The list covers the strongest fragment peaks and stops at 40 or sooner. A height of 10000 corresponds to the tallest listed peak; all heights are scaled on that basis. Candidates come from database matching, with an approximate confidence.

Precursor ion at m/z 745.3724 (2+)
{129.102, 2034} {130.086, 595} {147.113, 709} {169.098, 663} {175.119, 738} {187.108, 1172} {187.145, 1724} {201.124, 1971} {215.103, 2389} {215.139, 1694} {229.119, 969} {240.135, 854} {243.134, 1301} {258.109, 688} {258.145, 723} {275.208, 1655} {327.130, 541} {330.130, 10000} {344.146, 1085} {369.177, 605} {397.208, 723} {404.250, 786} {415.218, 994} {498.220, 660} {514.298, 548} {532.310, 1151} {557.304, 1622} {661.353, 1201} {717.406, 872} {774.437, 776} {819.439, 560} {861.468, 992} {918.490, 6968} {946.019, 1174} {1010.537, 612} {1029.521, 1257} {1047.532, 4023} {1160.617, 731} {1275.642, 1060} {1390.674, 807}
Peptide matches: {"VDDLEGSLEQEKK": "secure"}
Error: -0.3 ppm
Explained intensity: 81%
Precursor neutral mass: 1488.730 Da
Order taken from the database: none
Peak annotations:
ion	m/z
y1-H2O	129.102
y1-NH3	130.086
y1	147.113
a2	187.108
int SL	201.124
b2	215.103
int LE-CO	215.139
int DL	229.119
int EK-H2O	240.135
int LE	243.134
int EQ	258.109
int EK	258.145
y2	275.208
b3	330.130
int DDL	344.146
y3	404.250
y4-H2O	514.298
y4	532.310
y5	661.353
y6	774.437
y7	861.468
y8	918.490
y9-H2O	1029.521
y9	1047.532
y10	1160.617
y11	1275.642
y12	1390.674

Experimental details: Species of origin: Homo sapiens. Sample details: clinical group: histologically normal; time: fetal; material: heart; extract: basic reversed-phase peptide fractionation; method: basic reversed-phase fractionation, LTQ Orbitrap Elite; fraction: 08. How were the ions fragmented? By HCD.